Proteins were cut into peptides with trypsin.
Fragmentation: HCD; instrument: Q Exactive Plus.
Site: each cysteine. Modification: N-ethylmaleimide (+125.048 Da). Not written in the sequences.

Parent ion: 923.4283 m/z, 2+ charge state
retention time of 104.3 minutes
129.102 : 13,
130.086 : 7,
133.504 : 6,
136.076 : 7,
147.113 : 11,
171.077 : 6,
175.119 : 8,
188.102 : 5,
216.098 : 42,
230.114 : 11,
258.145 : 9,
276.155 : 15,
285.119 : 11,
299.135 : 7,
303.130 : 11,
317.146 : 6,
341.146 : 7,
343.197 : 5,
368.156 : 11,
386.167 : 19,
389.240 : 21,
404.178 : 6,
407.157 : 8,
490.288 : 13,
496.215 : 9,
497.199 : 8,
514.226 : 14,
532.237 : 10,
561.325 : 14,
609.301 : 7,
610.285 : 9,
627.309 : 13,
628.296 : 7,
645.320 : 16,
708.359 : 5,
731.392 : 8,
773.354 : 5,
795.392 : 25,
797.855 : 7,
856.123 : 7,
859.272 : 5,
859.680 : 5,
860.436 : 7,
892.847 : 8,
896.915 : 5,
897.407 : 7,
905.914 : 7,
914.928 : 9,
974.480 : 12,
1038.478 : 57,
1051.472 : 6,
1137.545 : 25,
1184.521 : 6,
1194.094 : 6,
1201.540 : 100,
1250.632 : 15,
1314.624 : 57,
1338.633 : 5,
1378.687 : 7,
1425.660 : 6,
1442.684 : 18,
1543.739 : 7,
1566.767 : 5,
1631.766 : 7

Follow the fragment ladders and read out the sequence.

Precursor m/z 923.4283, charge 2+, neutral mass 1844.842 Da.

Stepping through the y ions from the C-terminus, beginning from water plus a proton (19.018):
y1 147.113: +128.095 = K
y2 276.155: +129.042 = E
y3 389.240: +113.085 = L/I
y4 490.288: +101.048 = T
y5 561.325: +71.037 = A
y6 708.359: +147.034 = M(+15.99)
y7 795.392: +87.033 = S
y9 1038.478: +243.086 = a gap that could be D + Q, or E + N, or G + W
y10 1201.540: +163.062 = Y
y11 1314.624: +113.084 = L/I
y12 1442.684: +128.060 = Q
y13 1543.739: +101.055 = T
Delta (MH+ - last y): 302.11 = a stretch that the mass alone does not identify

The b series goes from the N-terminus, and its starting value is a proton (1.007):
b2 216.098: +215.091 = a gap that could be N + T, or Q + S
b3 303.130: +87.032 = S
b4 404.178: +101.048 = T
b5 532.237: +128.059 = Q
b6 645.320: +113.083 = L/I
b 1051.472: +406.152 = a stretch that the mass alone does not identify

Together the steps give [215.091]STQLY[243.086]SM(+15.99)ATLEK, with each open stretch written as its mass. Each L may be isoleucine.

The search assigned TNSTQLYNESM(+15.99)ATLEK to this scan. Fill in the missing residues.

Gap 215.091 -> TN (215.091)
Gap 243.086 -> NE (243.086)
Whole peptide: calculated 1844.846 Da, measured 1844.842.

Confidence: 99%
What each peak is: 129.10 -> y1-H2O | 130.09 -> y1-NH3 | 136.08 -> Imm-Y | 147.11 -> y1 | 188.10 -> a2 | 216.10 -> b2 | 230.11 -> int TQ | 258.15 -> y2-H2O | 276.16 -> y2 | 285.12 -> b3-H2O | 299.14 -> int STQ-H2O | 303.13 -> b3 | 317.15 -> int STQ | 343.20 -> int TQL | 386.17 -> b4-H2O | 389.24 -> y3 | 404.18 -> b4 | 407.16 -> int YNE | 490.29 -> y4 | 514.23 -> b5-H2O | 532.24 -> b5 | 561.33 -> y5 | 627.31 -> b6-H2O | 628.30 -> b6-NH3 | 645.32 -> b6 | 708.36 -> y6 | 731.39 -> y7-CH4SO | 795.39 -> y7 | 860.44 -> y8-CH4SO | 974.48 -> y9-CH4SO | 1038.48 -> y9 | 1051.47 -> b9 | 1137.55 -> y10-CH4SO | 1184.52 -> y10-NH3 | 1201.54 -> y10 | 1250.63 -> y11-CH4SO | 1314.62 -> y11 | 1378.69 -> y12-CH4SO | 1425.66 -> y12-NH3 | 1442.68 -> y12 | 1543.74 -> y13 | 1566.77 -> y14-CH4SO